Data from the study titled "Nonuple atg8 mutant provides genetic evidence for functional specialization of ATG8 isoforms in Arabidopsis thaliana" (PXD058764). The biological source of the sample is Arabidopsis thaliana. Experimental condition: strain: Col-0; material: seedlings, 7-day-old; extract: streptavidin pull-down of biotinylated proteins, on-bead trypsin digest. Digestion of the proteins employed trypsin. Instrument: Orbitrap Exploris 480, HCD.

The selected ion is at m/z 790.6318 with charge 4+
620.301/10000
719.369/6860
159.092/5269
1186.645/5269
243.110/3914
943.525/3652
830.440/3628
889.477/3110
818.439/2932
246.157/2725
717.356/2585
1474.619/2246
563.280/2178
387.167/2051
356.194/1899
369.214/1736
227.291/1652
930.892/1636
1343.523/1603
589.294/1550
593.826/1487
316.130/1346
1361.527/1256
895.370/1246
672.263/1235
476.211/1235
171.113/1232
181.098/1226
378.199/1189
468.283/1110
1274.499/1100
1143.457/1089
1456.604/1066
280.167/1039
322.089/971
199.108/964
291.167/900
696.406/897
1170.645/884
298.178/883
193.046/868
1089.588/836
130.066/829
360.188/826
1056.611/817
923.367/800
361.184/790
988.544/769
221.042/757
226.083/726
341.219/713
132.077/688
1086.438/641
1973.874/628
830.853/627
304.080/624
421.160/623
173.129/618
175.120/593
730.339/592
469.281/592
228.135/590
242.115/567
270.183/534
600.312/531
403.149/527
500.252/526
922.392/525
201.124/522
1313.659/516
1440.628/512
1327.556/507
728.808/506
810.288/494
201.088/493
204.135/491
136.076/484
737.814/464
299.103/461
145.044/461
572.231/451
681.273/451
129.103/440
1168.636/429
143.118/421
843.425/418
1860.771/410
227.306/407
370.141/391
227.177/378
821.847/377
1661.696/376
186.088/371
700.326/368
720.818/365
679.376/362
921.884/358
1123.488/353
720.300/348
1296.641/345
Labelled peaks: 204.135 = y2+ +GK | 291.167 = y3+ +S | 378.199 = y4+ +S | 563.280 = y6+ +GQ | 620.301 = y7+ +G | 719.369 = y8+ +V | 360.188 = y8++ | 818.439 = y9+ +V | 889.477 = y10+ +A | 988.544 = y11+ +V | 1089.588 = y12+ +T | 1186.645 = y13+ +P | 593.826 = y13++ | 221.042 = b2+ +AC[+45.9877] | 322.089 = b3+ +T | 421.160 = b4+ +V | 1086.438 = b11+ | 1143.457 = b12+ +G | 572.231 = b12++ | 1274.499 = b13+ +M | 1361.527 = b14+ +S | 681.273 = b14++ | 1474.619 = b15+ +L | 737.814 = b15++ | 830.853 = b16++ +W | 895.370 = b17++ +E | 1860.771 = b18+ +A | 930.892 = b18++ | 1973.874 = b19+ +L | 129.103 = y1-H2O+ | 1168.636 = y13-H2O+ | 304.080 = b3-H2O+ | 403.149 = b4-H2O+ | 1343.523 = b14-H2O+ | 672.263 = b14-H2O++ | 1456.604 = b15-H2O+ | 728.808 = b15-H2O++ | 821.847 = b16-H2O++ | 921.884 = b18-H2O++ | 193.046 = a2+ | 143.118 = int. LG-CO | 171.113 = int. LG | 173.129 = int. TV-CO | 181.098 = int. PT-H2O | 186.088 = int. GQ | 199.108 = int. PT | 201.088 = int. EA | 201.124 = int. TV | 243.110 = int. GGQ | 270.183 = int. VLG | 280.167 = int. PTV-H2O | 298.178 = int. PTV | 316.130 = int. WE | 369.214 = int. PTVA | 387.167 = int. WEA | 468.283 = int. PTVAV | 500.252 = int. LWEA | 159.092 = immonium W | 922.392 = b18-H2O++ iso1
Candidates, best first:
- AC[+45.9877]TVLGDHGGEGMSLWEALPTVAVVGGQSSGK	0.99
Mods: methylthio (MMTS) blocking on C2 | Molecular formula: C134H215N37O45S3 | Bonds covered: 22 of 31 | Species: Arabidopsis thaliana | Residues whose order the peaks leave open: A1-C2, L5-E11, G27-Q28, G31-K32